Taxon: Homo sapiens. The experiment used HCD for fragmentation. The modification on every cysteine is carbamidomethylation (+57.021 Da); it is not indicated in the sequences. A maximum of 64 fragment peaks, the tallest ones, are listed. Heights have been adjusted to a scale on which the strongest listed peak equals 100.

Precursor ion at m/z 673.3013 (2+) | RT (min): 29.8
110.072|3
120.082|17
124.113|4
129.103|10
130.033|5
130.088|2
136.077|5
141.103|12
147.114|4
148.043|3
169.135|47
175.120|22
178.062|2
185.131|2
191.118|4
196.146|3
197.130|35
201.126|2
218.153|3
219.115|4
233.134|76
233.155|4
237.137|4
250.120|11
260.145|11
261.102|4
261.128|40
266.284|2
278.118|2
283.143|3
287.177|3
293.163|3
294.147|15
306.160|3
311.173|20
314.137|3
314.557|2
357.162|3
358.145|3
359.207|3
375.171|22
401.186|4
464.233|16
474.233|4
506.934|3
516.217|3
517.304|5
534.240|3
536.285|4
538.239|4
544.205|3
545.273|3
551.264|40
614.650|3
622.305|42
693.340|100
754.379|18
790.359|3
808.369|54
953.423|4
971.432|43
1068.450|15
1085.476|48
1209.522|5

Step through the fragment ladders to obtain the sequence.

From precursor m/z 673.3013 and charge 2+, the neutral mass comes to 1344.588 Da.

Take water plus a proton (19.018) as the start and read the y series from the C-terminus:
y1 175.120: +156.102 = R
y2 306.160: +131.040 = M
y4 464.233: +158.073 = a gap that may be A + S, or G + T (this step gives no order)
y5 551.264: +87.031 = S
y6 622.305: +71.041 = A
y7 693.340: +71.035 = A
y8 808.369: +115.029 = D
y9 971.432: +163.063 = Y
y10 1085.476: +114.044 = N
Remaining mass between the last y ion and MH+: 260.12 = a gap that may be L/I + M(+15.99), or P + Y (this step gives no order)

Start at 1.007 (a proton) and follow the b series from the N-terminus:
b2 261.128: +260.121 = a gap that may be L/I + M(+15.99), or P + Y (this step gives no order)
b3 375.171: +114.043 = N
b4 538.239: +163.068 = Y

Reading, N- to C-terminus: (260.121 Da)NYDAAS(158.073 Da)MR (unresolved stretches are given as masses).

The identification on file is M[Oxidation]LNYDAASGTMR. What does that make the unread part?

Gap 260.121 -> M[Oxidation]L (260.119)
Gap 158.073 -> GT (158.069)
Its calculated mass is 1344.580 Da, and the precursor gives 1344.588.

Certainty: 0.99
Fragment matches:
175.120 y1 +R
306.160 y2 +M
464.233 y4 +GT
551.264 y5 +S
622.305 y6 +A
693.340 y7 +A
808.369 y8 +D
971.432 y9 +Y
1085.476 y10 +N
261.128 b2 +M[Oxidation]L
375.171 b3 +N
538.239 b4 +Y
534.240 y5-NH3
790.359 y8-H2O
953.423 y9-H2O
1068.450 y10-NH3
197.130 b2-CH4SO
311.173 b3-CH4SO
357.162 b3-H2O
358.145 b3-NH3
233.134 a2
250.120 internal NY-CO
278.118 internal NY
136.077 imm Y